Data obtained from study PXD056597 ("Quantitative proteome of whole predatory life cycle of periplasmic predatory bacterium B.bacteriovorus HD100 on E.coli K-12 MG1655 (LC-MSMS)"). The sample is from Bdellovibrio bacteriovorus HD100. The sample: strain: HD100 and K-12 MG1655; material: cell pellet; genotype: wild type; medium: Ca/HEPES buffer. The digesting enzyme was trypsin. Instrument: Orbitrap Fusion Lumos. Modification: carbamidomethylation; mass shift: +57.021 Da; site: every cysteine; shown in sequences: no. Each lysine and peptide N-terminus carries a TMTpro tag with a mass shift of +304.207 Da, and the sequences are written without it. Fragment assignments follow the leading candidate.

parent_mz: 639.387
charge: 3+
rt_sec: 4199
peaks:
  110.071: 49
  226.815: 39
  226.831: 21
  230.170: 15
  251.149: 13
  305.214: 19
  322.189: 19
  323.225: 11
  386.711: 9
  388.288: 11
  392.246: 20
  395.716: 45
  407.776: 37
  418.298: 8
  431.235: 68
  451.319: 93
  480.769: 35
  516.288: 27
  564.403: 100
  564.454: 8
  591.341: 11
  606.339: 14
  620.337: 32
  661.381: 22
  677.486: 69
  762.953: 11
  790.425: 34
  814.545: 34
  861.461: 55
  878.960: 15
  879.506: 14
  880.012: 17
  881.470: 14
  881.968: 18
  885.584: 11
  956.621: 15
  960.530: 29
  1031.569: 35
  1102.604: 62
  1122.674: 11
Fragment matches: 564.403 -> y2 | 451.319 -> y1 | 677.486 -> y3 | 1102.604 -> b9 | 861.461 -> b6 | 110.071 -> imm. H | 407.776 -> y4^2 | 1031.569 -> b8 | 790.425 -> b5 | 814.545 -> y4 | 620.337 -> b10^2 | 960.530 -> b7 | 661.381 -> b4 | 392.246 -> b1 | 305.214 -> intact tag | 322.189 -> internal AHL | 956.621 -> y6 | 251.149 -> internal HL | 885.584 -> y5 | 762.953 -> y12^2
Best hit: SPTAEAVAAHLIK [very high]
Modifications: only the fixed ones; Chemical formula: C74[13C]14H148N18[15N]4O24; Calculated monoisotopic mass: 1915.1388 Da; Backbone bonds with an ion: 10 of 12; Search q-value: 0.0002; Taxon: Bdellovibrio bacteriovorus; Neutral mass: 1915.139 Da